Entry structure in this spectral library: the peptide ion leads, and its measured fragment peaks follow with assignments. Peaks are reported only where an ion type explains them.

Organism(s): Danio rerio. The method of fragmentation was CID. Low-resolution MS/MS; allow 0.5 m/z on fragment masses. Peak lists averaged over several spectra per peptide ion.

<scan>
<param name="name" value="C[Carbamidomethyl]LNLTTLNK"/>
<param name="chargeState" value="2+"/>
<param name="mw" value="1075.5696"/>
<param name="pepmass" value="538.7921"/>
<x>529.80 803.60 576.40 689.40 246.20 475.40 501.40 804.60 274.00 388.20 602.20 690.40 577.40 371.20 261.20 484.40 559.20 374.20</x>
<ab>100 80 51 36 36 24 22 19 19 14 14 12 10 9 8 8 7 6</ab>
<ion>"p-H2O++" "y7+" "y5+" "y6+" "a2+" "y4+" "b4+" "y7+ isotope" "b2+" "b3+" "b5+" "y6+ isotope" "y5+ isotope" "b3-NH3+" "y2+" "b4-NH3+" "y5-NH3+" "y3+"</ion>
</scan>
Certainty: 99%

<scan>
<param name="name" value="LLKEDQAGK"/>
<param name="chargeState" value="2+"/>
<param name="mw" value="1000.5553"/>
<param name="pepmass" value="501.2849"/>
<x>388.20 647.40 775.40 403.20 599.40 444.80 518.40 484.40 776.40 648.40 629.40 757.40 492.40 600.40 630.40 485.40 519.40 275.20 404.40 581.40</x>
<ab>100 99 80 37 36 36 33 30 25 24 18 13 12 9 9 8 7 7 6 6</ab>
<ion>"y7++" "y6+" "y7+" "y4+" "b5+" "y8++" "y5+" "b4+" "y7+ isotope" "y6+ isotope" "y6-H2O+" "y7-H2O+" "p-H2O++" "b5+ isotope" "y6-H2O+ isotope" "b4+ isotope" "y5+ isotope" "y3+" "y4+ isotope" "b5-H2O+"</ion>
</scan>
Certainty: 99%